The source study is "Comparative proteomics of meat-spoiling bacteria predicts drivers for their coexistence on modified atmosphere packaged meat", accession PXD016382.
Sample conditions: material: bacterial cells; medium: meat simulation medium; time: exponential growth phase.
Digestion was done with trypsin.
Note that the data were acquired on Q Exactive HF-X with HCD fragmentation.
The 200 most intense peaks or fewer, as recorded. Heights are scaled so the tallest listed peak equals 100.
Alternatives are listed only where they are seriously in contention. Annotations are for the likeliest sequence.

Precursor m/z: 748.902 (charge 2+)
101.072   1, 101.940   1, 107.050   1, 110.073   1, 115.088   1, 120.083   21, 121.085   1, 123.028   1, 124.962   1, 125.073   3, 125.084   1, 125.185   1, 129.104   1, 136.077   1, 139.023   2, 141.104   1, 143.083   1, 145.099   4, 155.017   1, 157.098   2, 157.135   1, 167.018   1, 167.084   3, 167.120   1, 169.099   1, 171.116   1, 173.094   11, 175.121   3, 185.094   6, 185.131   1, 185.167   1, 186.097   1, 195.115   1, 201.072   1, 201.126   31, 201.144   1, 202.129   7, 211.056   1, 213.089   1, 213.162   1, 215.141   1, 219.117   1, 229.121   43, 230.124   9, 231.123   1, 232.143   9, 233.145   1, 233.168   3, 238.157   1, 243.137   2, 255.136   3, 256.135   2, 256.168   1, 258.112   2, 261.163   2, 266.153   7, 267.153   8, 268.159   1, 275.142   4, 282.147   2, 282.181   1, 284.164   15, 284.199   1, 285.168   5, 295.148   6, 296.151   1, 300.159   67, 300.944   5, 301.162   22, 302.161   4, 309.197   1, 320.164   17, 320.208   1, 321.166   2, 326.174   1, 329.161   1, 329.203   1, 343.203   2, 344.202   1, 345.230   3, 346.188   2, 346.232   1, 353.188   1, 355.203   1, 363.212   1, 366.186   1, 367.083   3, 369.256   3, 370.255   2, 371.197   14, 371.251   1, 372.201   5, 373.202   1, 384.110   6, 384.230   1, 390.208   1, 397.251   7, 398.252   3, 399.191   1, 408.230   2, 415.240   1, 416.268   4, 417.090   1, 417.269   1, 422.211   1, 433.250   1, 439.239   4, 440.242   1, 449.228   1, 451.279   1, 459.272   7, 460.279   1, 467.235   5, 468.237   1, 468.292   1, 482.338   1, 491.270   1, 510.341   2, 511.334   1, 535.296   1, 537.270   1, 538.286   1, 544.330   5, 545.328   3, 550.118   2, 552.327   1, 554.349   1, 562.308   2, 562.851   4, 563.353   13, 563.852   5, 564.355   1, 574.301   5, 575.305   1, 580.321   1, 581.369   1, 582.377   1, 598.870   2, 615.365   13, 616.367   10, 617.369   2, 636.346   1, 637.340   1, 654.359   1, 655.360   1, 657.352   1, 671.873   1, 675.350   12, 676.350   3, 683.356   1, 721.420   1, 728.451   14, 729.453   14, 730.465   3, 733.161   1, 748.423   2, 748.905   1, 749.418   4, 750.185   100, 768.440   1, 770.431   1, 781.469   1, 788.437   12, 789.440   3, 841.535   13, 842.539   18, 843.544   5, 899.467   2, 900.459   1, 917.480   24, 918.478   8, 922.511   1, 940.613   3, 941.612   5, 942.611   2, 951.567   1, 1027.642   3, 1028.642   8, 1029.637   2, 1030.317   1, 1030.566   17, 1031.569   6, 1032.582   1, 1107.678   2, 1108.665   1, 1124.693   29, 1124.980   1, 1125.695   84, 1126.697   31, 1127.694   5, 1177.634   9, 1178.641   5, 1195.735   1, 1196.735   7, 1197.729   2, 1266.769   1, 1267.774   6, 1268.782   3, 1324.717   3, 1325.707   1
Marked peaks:
y_1 +R 175.121
y_2 +G 232.143
y_3 +N 346.188
y_4 +L 459.272
y_5 +D 574.301
y_6 +T 675.350
y_7 +L 788.437
y_8 +E 917.480
y_9 +I 1030.566
y_10 +F 1177.634
y_11 +F 1324.717
b_2 +TA 173.094
b_3 +F 320.164
b_4 +F 467.235
b_5 +I 580.321
y_3-NH3 329.161
y_7-H2O 770.431
y_8-H2O 899.467
y_8-NH3 900.459
b_4-H2O 449.228
b_5-H2O 562.308
a_2 145.099
a_4 439.239
a_5 552.327
p²⁺ 748.905
internal-AFF 366.186
internal-FIE 390.208
F immonium 120.083
F immonium+i 121.085
y_2+i 233.145
b_3+i 321.166
a_4+i 440.242
y_4+i 460.279
b_4+i 468.237
y_5+i 575.305
y_6+i 676.350
y_7+i 789.440
y_8+i 918.478
y_9+i 1031.569
y_10+i 1178.641
Proposed sequence: TAFFIELTDLNGR
Probability: 0.99
Mods: none
Elemental formula: C68H105N17O21
Calculated monoisotopic mass: 1495.7671 Da
Share of listed intensity explained: 20%
Bonds covered: 11 of 12
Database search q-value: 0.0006
Protein: Adenine phosphoribosyltransferase (apt, A0AAW9JNY2)
Taxon: Carnobacterium maltaromaticum
Observed mass: 1495.789 Da
Stretches of unproven order: T1-A2